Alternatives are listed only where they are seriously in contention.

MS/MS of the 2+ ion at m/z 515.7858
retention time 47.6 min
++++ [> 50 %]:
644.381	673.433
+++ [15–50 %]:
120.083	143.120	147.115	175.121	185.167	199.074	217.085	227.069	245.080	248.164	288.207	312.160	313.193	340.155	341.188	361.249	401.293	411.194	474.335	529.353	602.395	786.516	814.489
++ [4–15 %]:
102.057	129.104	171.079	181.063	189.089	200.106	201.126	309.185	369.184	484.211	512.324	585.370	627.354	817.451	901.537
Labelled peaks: 175.121: y1, 288.207: y2, 401.293: y3, 529.353: y4, 644.381: y5, 814.489: y7, 217.085: b2, 512.324: y4-NH3, 627.354: y5-NH3, 199.074: b2-H2O, 369.184: b4-H2O, 484.211: b5-H2O, 102.057: a1, 189.089: a2
Plausible peptides:
- ESGLDQLIR: 0.99
PTMs: none
Chemical formula: C43H75N13O16
Theoretical neutral mass: 1029.5455 Da
Precursor error: +11.2 ppm
Bond coverage: 6 of 8
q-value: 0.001
Observed mass: 1029.557 Da
Likely also present: EDIAQIITK/2 at m/z 515.80, with 147.115: y1, 245.080: b2, 248.164: y2, 361.249: y3, 474.335: y4, 602.395: y5, 673.433: y6, 786.516: y7

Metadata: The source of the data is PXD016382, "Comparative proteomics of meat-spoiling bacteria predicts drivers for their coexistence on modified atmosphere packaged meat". Proteolytic enzyme: trypsin. Data were collected with HCD fragmentation on Q Exactive HF-X.